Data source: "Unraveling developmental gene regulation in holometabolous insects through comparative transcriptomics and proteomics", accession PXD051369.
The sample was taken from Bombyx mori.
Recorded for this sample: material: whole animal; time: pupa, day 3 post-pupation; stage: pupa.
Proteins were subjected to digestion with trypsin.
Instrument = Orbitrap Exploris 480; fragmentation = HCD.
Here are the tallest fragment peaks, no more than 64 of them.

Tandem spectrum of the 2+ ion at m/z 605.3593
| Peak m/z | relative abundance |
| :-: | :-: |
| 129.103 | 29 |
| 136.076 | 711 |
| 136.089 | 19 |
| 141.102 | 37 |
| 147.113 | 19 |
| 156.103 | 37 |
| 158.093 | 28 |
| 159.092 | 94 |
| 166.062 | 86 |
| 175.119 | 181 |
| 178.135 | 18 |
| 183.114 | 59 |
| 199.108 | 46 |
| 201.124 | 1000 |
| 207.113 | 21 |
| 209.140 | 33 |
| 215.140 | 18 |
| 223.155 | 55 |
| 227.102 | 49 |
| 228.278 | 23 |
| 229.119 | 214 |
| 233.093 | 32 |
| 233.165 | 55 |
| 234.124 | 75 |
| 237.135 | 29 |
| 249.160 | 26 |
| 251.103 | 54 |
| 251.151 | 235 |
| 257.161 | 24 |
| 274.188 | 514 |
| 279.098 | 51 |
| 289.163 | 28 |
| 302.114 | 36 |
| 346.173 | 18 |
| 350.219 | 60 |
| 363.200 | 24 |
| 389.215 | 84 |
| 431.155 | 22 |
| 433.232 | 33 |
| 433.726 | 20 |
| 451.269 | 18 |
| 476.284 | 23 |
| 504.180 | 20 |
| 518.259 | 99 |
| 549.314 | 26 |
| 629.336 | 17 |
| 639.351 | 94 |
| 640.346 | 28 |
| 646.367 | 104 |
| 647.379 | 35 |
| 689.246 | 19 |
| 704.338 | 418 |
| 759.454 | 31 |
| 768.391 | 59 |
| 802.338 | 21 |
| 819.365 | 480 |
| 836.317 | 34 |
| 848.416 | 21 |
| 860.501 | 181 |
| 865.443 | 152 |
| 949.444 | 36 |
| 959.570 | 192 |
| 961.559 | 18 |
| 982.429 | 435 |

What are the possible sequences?
LHVTLPFVQR - 98%

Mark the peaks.
158.093  y1-NH3
175.119  y1
223.155  a2
251.151  b2
350.219  b3
451.269  b4
549.314  y4
629.336  y5-NH3
646.367  y5
759.454  y6
860.501  y7
959.570  y8

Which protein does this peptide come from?
Phenoloxidase-activating enzyme (PPAE, Q9XXV0), residues 344 to 353; it is shared, with other genes numbering 1.

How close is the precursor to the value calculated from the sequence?
The m/z calculates to 605.3588, so the error is +0.9 ppm.

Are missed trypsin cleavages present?
No site was missed.

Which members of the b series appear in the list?
b2, b3 and b4.